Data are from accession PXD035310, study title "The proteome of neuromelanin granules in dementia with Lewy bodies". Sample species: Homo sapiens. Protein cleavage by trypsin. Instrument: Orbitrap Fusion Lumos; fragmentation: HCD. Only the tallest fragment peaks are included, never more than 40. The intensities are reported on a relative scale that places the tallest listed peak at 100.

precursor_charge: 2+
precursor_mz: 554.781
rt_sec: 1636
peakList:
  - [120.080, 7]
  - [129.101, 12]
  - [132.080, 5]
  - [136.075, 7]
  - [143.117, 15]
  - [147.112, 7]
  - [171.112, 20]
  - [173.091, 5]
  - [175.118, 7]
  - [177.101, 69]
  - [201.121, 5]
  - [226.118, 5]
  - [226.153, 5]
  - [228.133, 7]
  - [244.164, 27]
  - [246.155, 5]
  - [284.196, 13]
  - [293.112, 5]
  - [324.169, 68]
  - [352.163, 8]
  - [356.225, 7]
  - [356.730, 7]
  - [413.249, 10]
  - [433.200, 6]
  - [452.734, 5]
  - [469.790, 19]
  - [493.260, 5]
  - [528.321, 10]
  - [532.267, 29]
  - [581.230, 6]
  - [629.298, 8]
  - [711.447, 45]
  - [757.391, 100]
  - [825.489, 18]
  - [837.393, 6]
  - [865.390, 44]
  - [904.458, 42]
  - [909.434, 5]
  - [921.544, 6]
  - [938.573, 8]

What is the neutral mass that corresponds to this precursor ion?
In daltons, 1107.547, from (m/z − 1.00728) × 2.

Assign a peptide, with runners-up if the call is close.
[Carbamidomethyl]-FFGGDRGAPK
Match confidence: 0.85
Could also be: something unlisted (0.15)

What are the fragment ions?
120.080 (Imm-F), 129.101 (y1-H2O+), 147.112 (y1+), 177.101 (a1+), 226.118 (int(GAP)), 226.153 (y2-H2O+), 244.164 (y2+), 324.169 (a2+), 352.163 (b2+), 433.200 (b8++), 452.734 (y9++), 528.321 (y5+), 581.230 (b5+), 757.391 (y8+), 837.393 (a8+), 865.390 (b8+), 904.458 (y9+)

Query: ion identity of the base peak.
That peak, m/z 757.391, is y8+: the last 8 residues (GGDRGAPK), charge 1+.

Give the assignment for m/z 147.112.
m/z: 147.112 | Ion: y1+ | Description: the last residue (K), charge 1+